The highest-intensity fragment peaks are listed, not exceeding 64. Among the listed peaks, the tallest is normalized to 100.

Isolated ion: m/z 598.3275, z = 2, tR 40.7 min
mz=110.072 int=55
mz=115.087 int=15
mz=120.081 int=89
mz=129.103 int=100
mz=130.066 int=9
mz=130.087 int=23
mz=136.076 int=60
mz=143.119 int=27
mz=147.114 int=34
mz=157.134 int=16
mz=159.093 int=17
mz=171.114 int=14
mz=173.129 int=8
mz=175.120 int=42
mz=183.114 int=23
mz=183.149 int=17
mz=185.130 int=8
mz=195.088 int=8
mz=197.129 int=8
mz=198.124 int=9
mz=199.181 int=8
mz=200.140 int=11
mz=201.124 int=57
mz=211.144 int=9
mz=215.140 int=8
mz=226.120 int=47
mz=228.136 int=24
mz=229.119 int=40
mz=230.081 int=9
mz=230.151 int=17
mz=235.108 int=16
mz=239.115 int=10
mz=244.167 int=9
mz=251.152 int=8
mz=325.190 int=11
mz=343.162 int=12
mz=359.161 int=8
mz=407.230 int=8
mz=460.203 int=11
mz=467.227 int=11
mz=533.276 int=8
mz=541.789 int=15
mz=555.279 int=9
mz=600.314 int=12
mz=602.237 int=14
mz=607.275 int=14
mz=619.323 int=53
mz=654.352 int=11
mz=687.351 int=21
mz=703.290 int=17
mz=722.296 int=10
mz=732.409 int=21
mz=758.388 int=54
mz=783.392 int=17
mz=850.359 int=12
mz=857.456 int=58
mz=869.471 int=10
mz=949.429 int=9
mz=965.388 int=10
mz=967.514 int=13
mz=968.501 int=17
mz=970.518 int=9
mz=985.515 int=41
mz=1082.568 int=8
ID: LPQVASYVYR
Assignment confidence: high, 99%
PTMs: none; Mass error: +0.6 ppm; Neutral mass: 1194.640 Da
Ion assignments: immonium Y at 136.08; y7 at 857.46; y6 at 758.39; y1 at 175.12; y8 at 985.52; y5 at 687.35; a2 at 183.15; y9(2+) at 541.79; y4 at 600.31; internal PQV at 325.19; b2 at 211.14; y9 at 1082.57; y9-NH3(2+) at 533.28
Likely co-fragmented peptide: EVAIEVSSFSK [z=2] - y1 at 147.11; b2 at 229.12; y5 at 555.28; y6 at 654.35; y7 at 783.39; y9 at 967.51

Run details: Proteins were subjected to digestion with trypsin. Fragmentation was carried out by HCD.